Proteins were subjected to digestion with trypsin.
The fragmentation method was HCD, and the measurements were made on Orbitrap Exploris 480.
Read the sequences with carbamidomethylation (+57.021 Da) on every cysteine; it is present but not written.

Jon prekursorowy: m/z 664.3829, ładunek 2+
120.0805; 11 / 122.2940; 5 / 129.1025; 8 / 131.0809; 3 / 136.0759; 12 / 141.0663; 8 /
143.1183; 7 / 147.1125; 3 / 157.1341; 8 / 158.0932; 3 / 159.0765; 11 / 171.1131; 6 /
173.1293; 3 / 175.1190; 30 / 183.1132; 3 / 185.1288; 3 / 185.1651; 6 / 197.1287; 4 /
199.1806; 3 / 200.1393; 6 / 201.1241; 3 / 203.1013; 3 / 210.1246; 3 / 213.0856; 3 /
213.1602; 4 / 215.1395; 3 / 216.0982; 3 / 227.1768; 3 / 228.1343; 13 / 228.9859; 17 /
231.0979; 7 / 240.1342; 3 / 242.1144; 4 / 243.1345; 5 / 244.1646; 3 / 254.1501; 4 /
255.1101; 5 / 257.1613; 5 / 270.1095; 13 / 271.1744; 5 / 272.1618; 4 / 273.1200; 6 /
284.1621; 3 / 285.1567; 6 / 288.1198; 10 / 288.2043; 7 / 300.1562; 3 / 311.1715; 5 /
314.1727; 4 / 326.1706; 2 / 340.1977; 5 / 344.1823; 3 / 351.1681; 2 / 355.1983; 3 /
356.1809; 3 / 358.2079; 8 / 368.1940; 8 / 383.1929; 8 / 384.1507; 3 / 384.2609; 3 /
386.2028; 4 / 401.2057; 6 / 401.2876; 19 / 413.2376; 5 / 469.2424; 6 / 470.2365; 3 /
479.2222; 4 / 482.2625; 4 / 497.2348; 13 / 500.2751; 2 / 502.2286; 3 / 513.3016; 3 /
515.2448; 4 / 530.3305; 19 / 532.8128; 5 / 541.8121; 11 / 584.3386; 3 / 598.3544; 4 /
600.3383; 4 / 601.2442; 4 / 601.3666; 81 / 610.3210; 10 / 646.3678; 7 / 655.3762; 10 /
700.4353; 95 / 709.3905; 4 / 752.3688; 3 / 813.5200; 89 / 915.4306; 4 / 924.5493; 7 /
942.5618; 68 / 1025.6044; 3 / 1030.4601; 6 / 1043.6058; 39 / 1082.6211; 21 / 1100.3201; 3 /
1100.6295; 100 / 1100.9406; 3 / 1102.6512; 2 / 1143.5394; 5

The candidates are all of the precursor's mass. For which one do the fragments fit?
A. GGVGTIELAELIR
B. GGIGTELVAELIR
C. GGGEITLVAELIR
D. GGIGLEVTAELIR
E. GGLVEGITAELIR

(B)

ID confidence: 99%
Fragment ions: 131.0809 internal-GT-CO, 141.0663 internal-GT-H2O, 143.1183 internal-GI-CO, 158.0932 y1-NH3, 159.0765 internal-GT, 171.1131 internal-GI, 175.1190 y1, 185.1651 internal-LV-CO, 199.1806 internal-LI-CO, 200.1393 a3, 203.1013 internal-TE-CO, 210.1246 b3-H2O, 213.0856 internal-TE-H2O, 213.1602 internal-LV, 215.1395 internal-EL-CO, 227.1768 internal-LI, 228.1343 b3, 231.0979 internal-TE, 243.1345 internal-EL, 254.1501 internal-IGT-H2O, 257.1613 a4, 270.1095 internal-GTE-H2O, 271.1744 y2-NH3, 272.1618 internal-IGT, 285.1567 b4, 288.1198 internal-GTE, 288.2043 y2, 300.1562 internal-VAE, 314.1727 internal-AEL, 326.1706 internal-TEL-H2O, 344.1823 internal-TEL, 358.2079 a5, 368.1940 b5-H2O, 384.2609 y3-NH3, 386.2028 b5, 401.2057 internal-IGTE, 401.2876 y3, 413.2376 internal-ELVA, 497.2348 b6-H2O, 513.3016 y4-NH3, 515.2448 b6, 530.3305 y4, 541.8121 y10-H2O(2+), 584.3386 y5-NH3, 598.3544 y11-H2O(2+), 601.3666 y5, 610.3210 b7-H2O, 655.3762 precursor-H2O(2+), 700.4353 y6, 709.3905 b8-H2O, 813.5200 y7, 924.5493 y8-H2O, 942.5618 y8, 1025.6044 y9-H2O, 1043.6058 y9, 1082.6211 y10-H2O, 1100.6295 y10